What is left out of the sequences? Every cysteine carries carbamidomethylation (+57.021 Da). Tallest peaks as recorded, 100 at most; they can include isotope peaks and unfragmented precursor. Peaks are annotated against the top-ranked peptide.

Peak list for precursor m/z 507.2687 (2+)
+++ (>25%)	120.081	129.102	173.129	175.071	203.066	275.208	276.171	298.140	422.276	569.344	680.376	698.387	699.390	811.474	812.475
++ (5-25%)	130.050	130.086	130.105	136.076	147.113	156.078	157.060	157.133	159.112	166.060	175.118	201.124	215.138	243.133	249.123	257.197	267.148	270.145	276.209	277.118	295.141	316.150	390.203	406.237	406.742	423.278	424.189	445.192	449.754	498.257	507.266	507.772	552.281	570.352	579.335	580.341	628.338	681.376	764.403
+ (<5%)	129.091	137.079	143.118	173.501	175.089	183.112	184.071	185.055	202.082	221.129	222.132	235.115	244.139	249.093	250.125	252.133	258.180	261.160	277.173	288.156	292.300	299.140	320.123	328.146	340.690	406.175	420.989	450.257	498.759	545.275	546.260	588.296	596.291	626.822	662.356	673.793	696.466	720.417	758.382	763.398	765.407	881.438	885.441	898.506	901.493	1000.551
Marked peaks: 147.113 y1, 275.208 y2, 422.276 y3, 569.344 y4, 698.387 y5, 811.474 y6, 406.237 y6^2+, 898.506 y7, 449.754 y7^2+, 203.066 b2, 316.150 b3, 445.192 b4, 129.102 y1-H2O, 130.086 y1-NH3, 257.197 y2-H2O, 258.180 y2-NH3, 680.376 y5-H2O, 340.690 y5-H2O^2+, 185.055 b2-H2O, 298.140 b3-H2O, 175.071 a2, 288.156 a3, 507.266 prec^2+, 173.129 SI-CO internal, 183.112 SI-H2O internal, 201.124 SI internal, 215.138 IE-CO internal, 243.133 IE internal, 249.123 EF-CO internal, 276.171 FK internal, 277.118 EF internal, 390.203 IEF internal, 406.175 EFF-H2O internal, 424.189 EFF internal, 552.281 EFFK internal, 120.081 F immonium, 130.105 y1-H2O M+1, 244.139 IE internal M+1, 276.209 y2 M+1, 277.173 FK internal M+1, 299.140 b3-H2O M+1, 406.742 y6^2+ M+1, 423.278 y3 M+1, 450.257 y7^2+ M+1, 507.772 prec^2+ M+1, 570.352 y4 M+1, 681.376 y5-H2O M+1, 699.390 y5 M+1, 812.475 y6 M+1
Proposed peptides:
* DSIEFFKK (prob. 99%)
PTMs: none
Chemical formula: C48H72N10O14
Theoretical neutral mass: 1012.5229 Da
Share of listed intensity explained: 78%
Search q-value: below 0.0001
Residues whose order the peaks leave open: none

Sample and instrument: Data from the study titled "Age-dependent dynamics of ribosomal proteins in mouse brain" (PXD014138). Species of origin: Mus musculus. The sample: strain: CD-1 IGS. Digestion protease: trypsin. Acquired on Orbitrap Fusion.